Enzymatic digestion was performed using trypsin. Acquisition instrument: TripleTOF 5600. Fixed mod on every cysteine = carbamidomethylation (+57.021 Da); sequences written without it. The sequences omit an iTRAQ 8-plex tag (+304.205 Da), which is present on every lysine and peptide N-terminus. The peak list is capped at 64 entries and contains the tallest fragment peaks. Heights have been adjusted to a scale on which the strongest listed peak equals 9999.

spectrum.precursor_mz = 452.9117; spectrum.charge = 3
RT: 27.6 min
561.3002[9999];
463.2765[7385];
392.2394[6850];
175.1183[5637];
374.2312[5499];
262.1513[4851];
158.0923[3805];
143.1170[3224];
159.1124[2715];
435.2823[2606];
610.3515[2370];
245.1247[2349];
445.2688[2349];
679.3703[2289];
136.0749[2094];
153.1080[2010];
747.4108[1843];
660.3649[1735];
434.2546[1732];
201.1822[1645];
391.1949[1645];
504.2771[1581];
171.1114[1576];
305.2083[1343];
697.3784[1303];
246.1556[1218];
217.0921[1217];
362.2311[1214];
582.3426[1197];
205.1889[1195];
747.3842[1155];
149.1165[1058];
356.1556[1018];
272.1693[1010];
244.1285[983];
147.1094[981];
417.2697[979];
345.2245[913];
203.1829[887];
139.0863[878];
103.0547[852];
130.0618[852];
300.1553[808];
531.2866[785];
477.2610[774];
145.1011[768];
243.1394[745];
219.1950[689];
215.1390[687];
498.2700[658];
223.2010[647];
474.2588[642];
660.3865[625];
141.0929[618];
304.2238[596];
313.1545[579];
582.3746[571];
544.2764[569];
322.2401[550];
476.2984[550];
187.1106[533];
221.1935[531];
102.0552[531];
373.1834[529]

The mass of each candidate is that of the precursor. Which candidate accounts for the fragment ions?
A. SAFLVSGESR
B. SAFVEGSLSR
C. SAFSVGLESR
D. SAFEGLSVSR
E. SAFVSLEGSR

Choose C, SAFSVGLESR.

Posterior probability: 99%
Identified fragments:
  561.30 y5
  463.28 b2
  392.24 b1
  175.12 y1
  262.15 y2
  158.09 y1-NH3
  143.12 internal GL-CO
  435.28 a2
  610.35 b3
  245.12 y2-NH3
  445.27 b2-H2O
  679.37 b4-H2O
  747.41 y7
  660.36 y6
  391.19 y3
  504.28 y4
  171.11 internal GL
  697.38 b4
  244.13 y4-NH3++
  300.16 internal GLE
  474.26 y9-H2O++
  544.28 y5-NH3
  102.06 immonium E
  373.18 y3-H2O